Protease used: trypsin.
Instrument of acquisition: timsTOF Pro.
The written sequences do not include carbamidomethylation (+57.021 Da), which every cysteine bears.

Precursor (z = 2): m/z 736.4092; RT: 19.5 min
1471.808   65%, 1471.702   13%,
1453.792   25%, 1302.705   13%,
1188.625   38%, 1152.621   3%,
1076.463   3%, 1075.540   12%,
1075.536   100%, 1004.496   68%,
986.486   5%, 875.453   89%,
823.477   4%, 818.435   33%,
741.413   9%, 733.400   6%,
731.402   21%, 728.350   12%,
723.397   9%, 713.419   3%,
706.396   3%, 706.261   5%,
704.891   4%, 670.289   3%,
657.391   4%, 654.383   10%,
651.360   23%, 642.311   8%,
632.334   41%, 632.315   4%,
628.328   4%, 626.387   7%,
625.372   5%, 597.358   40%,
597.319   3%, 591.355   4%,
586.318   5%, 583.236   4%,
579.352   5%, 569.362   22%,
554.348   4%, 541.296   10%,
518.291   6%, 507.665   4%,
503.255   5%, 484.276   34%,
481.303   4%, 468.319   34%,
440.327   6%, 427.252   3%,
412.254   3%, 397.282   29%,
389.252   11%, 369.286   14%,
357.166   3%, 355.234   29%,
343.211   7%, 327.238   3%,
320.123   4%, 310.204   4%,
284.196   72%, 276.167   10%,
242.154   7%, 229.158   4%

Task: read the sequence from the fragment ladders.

Precursor m/z 736.4092, charge 2+, neutral mass 1470.804 Da.

Beginning at water plus a proton (19.018), read the y ions from the C-terminus:
y2 276.167: +257.149 = maybe E + K, or R + T; order not shown
y3 389.252: +113.085 = L/I
y4 518.291: +129.039 = E
y5 632.334: +114.043 = N
y6 731.402: +99.068 = V
y7 818.435: +87.033 = S
y8 875.453: +57.018 = G
y9 1004.496: +129.043 = E
y10 1075.540: +71.044 = A
y11 1188.625: +113.085 = L/I
MH+ - last y ion: 283.19 = a gap that this step does not resolve

b series read N-terminus first; origin at a proton (1.007):
b 284.196: +283.189 = a gap that this step does not resolve
b 397.282: +113.086 = L/I
b 468.319: +71.037 = A
b 597.358: +129.039 = E
b 654.383: +57.025 = G
b 741.413: +87.030 = S

Result: [283.189]LAEGSVNEL[257.149], incomplete where a mass is shown. Each L may be isoleucine.

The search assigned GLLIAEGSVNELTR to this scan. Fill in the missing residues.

- GLL: calculated 283.190, observed 283.189
- TR: calculated 257.149, observed 257.149
The whole peptide comes to 1470.804 Da, against 1470.804 measured.

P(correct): 99%
Annotated peaks: {"276.167": "y2", "284.196": "b3", "369.286": "a4", "389.252": "y3", "397.282": "b4", "427.252": "internal LIAE", "468.319": "b5", "518.291": "y4", "569.362": "a6", "579.352": "b6-H2O", "597.358": "b6", "626.387": "a7", "632.334": "y5", "651.360": "y12++", "654.383": "b7", "713.419": "a8", "723.397": "b8-H2O", "731.402": "y6", "741.413": "b8", "818.435": "y7", "875.453": "y8", "986.486": "y9-H2O", "1004.496": "y9", "1075.540": "y10", "1188.625": "y11", "1471.808": "prec"}